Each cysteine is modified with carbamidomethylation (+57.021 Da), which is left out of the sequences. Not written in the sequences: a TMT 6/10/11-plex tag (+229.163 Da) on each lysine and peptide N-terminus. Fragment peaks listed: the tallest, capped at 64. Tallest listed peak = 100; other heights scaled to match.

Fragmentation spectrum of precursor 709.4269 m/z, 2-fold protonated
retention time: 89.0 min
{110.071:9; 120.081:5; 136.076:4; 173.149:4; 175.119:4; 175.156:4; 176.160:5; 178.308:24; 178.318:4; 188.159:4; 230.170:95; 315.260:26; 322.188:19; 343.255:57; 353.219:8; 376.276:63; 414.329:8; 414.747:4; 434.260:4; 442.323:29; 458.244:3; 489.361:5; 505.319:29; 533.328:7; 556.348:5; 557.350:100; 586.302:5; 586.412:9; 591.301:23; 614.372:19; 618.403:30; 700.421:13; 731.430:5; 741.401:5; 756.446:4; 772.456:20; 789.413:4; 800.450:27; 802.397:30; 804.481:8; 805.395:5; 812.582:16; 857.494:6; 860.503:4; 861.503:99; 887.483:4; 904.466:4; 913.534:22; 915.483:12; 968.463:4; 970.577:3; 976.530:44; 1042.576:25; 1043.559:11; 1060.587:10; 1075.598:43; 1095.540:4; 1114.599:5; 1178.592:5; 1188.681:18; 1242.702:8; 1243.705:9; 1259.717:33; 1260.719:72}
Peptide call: LVDGWLEK
How sure: firm
Calculated mass: 1416.8382 Da | Explained intensity: 63% | Bond coverage: 7 of 7 | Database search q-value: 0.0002 | Measured neutral mass: 1416.839 Da | Stretches of unproven order: none
Labelled peaks:
* 376.28 = y1
* 505.32 = y2
* 618.40 = y3
* 804.48 = y4
* 861.50 = y5
* 976.53 = y6
* 1075.60 = y7
* 343.26 = b1
* 442.32 = b2
* 557.35 = b3
* 614.37 = b4
* 800.45 = b5
* 913.53 = b6
* 1042.58 = b7
* 315.26 = a1
* 414.33 = a2
* 772.46 = a5
* 700.42 = precursor-18^2
* 230.17 = cleaved tag
Probable co-eluting peptide: GAIIGDTIVSGTEVPIK, 3+, precursor 710.09. Ions: y2 489.36, y3 586.41, b6 756.45, b7 857.49, b8 970.58

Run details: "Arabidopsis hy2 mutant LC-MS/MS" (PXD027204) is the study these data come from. The sample was prepared from Arabidopsis thaliana. Recorded for this sample: strain: Col-4; material: seedlings; genotype: wild type; medium: half-strength Murashige and Skoog, 1% sucrose, agar; fraction: 5. Digest: trypsin. Which instrument and fragmentation? Orbitrap Fusion Lumos and HCD.